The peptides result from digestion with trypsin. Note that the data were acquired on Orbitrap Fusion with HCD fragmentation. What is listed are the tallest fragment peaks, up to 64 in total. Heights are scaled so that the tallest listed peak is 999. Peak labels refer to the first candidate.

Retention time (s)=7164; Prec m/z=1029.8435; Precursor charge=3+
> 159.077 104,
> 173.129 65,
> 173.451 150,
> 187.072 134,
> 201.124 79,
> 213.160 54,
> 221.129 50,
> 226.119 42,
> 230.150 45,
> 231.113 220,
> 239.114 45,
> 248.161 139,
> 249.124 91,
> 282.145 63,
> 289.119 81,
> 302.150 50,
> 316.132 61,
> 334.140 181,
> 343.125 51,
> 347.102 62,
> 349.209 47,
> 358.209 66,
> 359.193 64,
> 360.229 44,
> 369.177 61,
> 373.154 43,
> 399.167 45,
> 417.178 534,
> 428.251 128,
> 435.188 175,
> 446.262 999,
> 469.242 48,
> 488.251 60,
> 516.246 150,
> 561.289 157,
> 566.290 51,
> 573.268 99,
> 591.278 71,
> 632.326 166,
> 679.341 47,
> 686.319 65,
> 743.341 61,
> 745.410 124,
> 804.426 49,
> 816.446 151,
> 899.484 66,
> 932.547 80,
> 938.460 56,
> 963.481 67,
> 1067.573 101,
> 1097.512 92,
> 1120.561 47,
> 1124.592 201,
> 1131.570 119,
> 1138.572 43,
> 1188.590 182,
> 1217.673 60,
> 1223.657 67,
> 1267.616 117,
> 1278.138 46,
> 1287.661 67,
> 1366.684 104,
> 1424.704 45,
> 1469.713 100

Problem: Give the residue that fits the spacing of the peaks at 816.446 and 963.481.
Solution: The gap comes to 147.035. The residue that fits is methionine (M) with oxidation, residue mass 147.035.

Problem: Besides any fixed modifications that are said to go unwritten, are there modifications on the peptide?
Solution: Yes - oxidation on M22.

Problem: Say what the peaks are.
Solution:
159.077: a2
173.129: TV-CO internal
187.072: b2
201.124: TV internal
213.160: IV internal
221.129: FT-CO internal
226.119: GPA internal
230.150: y2-H2O
231.113: FT-H2O internal
239.114: TH internal
248.161: y2
249.124: FT internal
316.132: b3-H2O
334.140: b3
349.209: y3
373.154: GPAM[Oxidation] internal
417.178: b4-H2O
428.251: y4-H2O
435.188: b4
446.262: y4
516.246: b5-H2O
561.289: y5
566.290: y11++
573.268: b6-H2O
591.278: b6
632.326: y6
745.410: y7
816.446: y8
899.484: y9-CH4SO
963.481: y9
1067.573: y11-CH4SO
1124.592: y12-CH4SO
1131.570: y11
1188.590: y12
1223.657: y13-CH4SO
1287.661: y13

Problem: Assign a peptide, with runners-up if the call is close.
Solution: DAFTVGIVDDVTHTSLEVGPAM[Oxidation]ALADPTTK
Confidence in the match: 0.99
Alternative assignments: nothing close

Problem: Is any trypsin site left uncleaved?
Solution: It has none.

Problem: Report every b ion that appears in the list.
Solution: b2, b3, b4 and b6.

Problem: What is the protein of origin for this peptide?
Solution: Pyruvate synthase (nifJ, D5RD18), residues 388 to 417.